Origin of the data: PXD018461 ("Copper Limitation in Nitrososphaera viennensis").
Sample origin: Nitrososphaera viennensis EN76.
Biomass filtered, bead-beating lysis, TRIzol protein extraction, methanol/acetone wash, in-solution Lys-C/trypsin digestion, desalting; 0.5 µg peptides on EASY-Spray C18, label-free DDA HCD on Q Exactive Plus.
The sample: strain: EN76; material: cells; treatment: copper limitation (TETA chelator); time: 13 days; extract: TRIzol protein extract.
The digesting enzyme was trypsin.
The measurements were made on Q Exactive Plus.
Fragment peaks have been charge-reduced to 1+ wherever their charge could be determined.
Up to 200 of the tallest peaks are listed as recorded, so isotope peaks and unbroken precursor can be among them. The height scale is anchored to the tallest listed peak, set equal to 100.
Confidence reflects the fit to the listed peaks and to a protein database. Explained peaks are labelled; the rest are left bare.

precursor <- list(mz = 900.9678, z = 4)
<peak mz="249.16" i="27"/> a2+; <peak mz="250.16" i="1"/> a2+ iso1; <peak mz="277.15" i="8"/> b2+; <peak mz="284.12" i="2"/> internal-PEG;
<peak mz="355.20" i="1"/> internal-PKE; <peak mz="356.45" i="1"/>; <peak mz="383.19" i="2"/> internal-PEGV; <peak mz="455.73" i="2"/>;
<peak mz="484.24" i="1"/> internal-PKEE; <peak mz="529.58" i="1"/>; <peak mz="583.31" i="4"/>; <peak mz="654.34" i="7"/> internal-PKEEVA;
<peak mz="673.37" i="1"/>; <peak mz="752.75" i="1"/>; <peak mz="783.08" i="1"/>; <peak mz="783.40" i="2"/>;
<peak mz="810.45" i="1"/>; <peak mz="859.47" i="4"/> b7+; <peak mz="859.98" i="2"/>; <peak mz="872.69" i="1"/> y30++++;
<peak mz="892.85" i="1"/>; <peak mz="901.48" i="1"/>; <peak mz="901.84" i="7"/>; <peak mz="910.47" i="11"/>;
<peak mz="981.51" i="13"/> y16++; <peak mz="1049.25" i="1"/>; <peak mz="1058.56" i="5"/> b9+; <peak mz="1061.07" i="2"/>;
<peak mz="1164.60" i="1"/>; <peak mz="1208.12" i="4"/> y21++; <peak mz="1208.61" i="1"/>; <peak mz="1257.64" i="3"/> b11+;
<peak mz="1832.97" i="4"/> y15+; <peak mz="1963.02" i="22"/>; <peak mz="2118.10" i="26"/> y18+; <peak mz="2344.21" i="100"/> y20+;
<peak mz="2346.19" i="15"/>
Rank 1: LYPKEEVAQQAPEGVEDVLQTNIFNVMLNRR [high]
Mods: none
Elemental formula: C158H254N44O50S
Calculated monoisotopic mass: 3599.8406 Da
Intensity explained: 73%
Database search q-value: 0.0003
Protein: Nitroreductase-like protein (NVIE_000110, A0A060HEY4)
Protein positions: 22-52